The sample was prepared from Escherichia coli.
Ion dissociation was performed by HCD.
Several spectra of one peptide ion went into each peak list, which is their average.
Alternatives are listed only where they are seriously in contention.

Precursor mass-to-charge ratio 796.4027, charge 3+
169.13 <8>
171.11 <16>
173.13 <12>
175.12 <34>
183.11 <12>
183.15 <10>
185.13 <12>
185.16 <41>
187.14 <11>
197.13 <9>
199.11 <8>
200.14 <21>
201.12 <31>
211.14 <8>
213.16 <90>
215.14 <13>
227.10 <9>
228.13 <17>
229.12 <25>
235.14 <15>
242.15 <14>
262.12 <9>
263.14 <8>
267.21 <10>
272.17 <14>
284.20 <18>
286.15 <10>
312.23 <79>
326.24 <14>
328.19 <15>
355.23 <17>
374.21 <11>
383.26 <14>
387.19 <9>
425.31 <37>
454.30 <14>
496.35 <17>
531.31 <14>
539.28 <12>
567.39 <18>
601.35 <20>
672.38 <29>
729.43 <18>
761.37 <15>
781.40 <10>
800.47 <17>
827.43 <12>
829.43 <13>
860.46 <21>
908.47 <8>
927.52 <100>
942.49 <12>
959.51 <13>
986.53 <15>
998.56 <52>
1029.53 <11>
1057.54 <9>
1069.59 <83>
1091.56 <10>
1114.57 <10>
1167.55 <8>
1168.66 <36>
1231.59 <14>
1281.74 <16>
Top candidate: EVVIGSDIETLSDDELANLAQR (probable, 90%)
Modifications: none
Elemental formula: C100H167N27O40
Calculated monoisotopic mass: 2386.1864 Da
Cleavages seen: 9 of 21
Source protein: Magnesium-transporting ATPase, P-type 1 (mgtA, P0ABB8)
Location: 589-610
Taxon: Escherichia coli
Residues whose order the peaks leave open: E1-V2, I4-E9, T10-L11, S12-D13, D14-L16, N18-L19, A20-Q21
Marked peaks:
- y1, 175.12
- a2, 201.12
- b2, 229.12
- y2-NH3, 286.15
- b3, 328.19
- y3, 374.21
- y5, 601.35
- y6, 672.38
- b9, 942.49
- y9, 1029.53
- y11, 1231.59